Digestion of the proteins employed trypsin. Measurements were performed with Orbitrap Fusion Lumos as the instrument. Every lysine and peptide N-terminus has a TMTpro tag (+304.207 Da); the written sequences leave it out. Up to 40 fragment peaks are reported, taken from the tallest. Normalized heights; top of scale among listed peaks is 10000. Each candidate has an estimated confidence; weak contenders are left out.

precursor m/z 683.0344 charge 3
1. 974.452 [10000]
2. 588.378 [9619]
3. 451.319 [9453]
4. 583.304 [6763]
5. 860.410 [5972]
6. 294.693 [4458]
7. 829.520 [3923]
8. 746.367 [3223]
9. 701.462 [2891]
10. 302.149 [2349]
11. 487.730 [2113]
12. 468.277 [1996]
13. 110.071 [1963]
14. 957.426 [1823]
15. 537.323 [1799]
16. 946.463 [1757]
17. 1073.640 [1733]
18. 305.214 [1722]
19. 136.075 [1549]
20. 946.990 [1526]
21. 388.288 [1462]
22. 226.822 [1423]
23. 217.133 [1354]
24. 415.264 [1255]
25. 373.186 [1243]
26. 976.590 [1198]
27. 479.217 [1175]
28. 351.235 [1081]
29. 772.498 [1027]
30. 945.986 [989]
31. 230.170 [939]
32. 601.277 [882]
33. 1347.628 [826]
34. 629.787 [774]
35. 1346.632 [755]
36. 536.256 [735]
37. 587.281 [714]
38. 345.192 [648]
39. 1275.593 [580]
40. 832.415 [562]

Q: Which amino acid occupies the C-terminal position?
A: Lysine [K].

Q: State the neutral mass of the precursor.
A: A neutral mass of 2046.081 Da follows from (m/z − 1.00728) × 3.

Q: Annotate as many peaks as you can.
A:
| m/z | ion |
|---|---|
| 110.07 | immonium H |
| 136.08 | immonium Y |
| 294.69 | y2++ |
| 302.15 | internal-PFG |
| 305.21 | whole tag |
| 351.24 | y3++ |
| 373.19 | internal-PFGA |
| 415.26 | y5++ |
| 451.32 | y1 |
| 468.28 | b1 |
| 537.32 | y7++ |
| 583.30 | b2 |
| 588.38 | y2 |
| 701.46 | y3 |
| 746.37 | b3 |
| 772.50 | y4 |
| 829.52 | y5 |
| 832.42 | a4 |
| 860.41 | b4 |
| 946.46 | a5 |
| 957.43 | b5-NH3 |
| 974.45 | b5 |
| 976.59 | y6 |
| 1073.64 | y7 |
| 1275.59 | b8 |
| 1346.63 | b9 |
| 1347.63 | b9 M+1 |

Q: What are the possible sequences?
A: YDYNNPFGALHK, 99%

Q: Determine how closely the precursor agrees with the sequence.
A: Taking 683.0346 as the calculated m/z, the error equals -0.3 ppm.

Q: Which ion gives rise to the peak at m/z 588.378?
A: m/z 588.378 corresponds to y2, i.e. the last 2 residues (HK), charge 1+.